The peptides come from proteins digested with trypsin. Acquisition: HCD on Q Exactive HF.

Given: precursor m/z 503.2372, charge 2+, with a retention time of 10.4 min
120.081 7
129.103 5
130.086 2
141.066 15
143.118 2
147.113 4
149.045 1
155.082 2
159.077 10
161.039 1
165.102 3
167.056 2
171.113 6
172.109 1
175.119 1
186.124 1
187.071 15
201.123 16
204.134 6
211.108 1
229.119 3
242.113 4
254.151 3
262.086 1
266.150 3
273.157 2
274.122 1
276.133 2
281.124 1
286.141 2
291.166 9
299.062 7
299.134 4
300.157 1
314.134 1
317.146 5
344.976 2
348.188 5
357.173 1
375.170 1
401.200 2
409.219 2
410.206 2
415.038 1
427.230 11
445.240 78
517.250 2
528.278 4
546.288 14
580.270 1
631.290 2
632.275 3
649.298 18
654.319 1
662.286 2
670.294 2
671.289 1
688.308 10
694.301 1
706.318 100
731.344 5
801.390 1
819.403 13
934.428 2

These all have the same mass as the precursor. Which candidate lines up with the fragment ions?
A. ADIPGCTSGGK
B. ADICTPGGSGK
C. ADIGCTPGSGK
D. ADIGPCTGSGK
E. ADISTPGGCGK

C, i.e. ADIGCTPGSGK. The counts of b and y ions that match are 9 for A, 10 for B, 14 for C, 12 for D and 8 for E.

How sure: very strong, 99%
Peak assignments: y1 = 147.11 | y2 = 204.13 | y3 = 291.17 | y4 = 348.19 | y5 = 445.24 | y6 = 546.29 | y7 = 649.30 | y8 = 706.32 | y9 = 819.40 | y9 2+ = 410.21 | y10 = 934.43 | b2 = 187.07 | b3 = 300.16 | b4 = 357.17 | y1-H2O = 129.10 | y1-NH3 = 130.09 | y2-H2O = 186.12 | y3-H2O = 273.16 | y5-H2O = 427.23 | y6-H2O = 528.28 | y7-H2O = 631.29 | y7-NH3 = 632.28 | y8-H2O = 688.31 | y9-H2O = 801.39 | y9-H2O 2+ = 401.20 | a2 = 159.08 | internal IG-CO = 143.12 | internal PG = 155.08 | internal GC = 161.04 | internal IG = 171.11 | internal DI-CO = 201.12 | internal DI = 229.12 | internal PGS = 242.11 | internal GCT = 262.09 | internal IGC = 274.12 | internal DIG = 286.14 | internal PGSG = 299.13 | internal IGCT = 375.17